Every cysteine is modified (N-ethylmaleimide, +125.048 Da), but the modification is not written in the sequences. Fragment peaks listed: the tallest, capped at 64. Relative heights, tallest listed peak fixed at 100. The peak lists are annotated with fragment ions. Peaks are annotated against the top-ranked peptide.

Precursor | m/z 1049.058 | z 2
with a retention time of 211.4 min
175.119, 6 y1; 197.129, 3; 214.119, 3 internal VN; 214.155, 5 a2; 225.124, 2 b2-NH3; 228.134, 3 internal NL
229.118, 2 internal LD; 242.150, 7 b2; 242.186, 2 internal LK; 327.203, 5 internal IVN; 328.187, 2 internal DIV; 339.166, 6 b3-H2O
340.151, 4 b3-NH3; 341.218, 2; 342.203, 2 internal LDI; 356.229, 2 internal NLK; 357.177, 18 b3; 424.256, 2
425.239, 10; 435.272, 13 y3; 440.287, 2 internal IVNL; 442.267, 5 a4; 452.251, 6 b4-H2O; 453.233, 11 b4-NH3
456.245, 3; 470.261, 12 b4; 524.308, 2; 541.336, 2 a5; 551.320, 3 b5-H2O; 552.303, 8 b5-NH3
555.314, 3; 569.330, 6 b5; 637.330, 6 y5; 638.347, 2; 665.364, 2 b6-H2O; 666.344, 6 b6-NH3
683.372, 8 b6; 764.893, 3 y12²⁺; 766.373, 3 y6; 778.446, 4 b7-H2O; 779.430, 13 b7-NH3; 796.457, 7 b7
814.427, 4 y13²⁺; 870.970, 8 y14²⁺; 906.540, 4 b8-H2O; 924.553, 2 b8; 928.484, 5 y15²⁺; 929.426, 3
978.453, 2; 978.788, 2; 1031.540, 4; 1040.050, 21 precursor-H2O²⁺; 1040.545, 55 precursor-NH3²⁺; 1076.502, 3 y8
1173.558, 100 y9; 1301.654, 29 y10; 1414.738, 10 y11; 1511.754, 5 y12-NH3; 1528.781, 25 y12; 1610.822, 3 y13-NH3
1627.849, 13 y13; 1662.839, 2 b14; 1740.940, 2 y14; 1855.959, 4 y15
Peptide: QLDIVNLKPFYESDLFR [99%]
Elemental formula: C98H149N23O28
Theoretical neutral mass: 2096.0942 Da
Explained intensity: 93%
Source protein: DNA replication licensing factor Mcm2 (Mcm2, P49735)
Location: 848-864
Species: Drosophila melanogaster
Neutral mass: 2096.101 Da
Stretches of unproven order: Q1-L2, F10-Y11, S13-D14, L15-F16

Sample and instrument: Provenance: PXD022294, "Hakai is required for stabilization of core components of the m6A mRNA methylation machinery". Biological source: Drosophila melanogaster. The peptides come from proteins digested with trypsin. Instrument: Q Exactive Plus, HCD.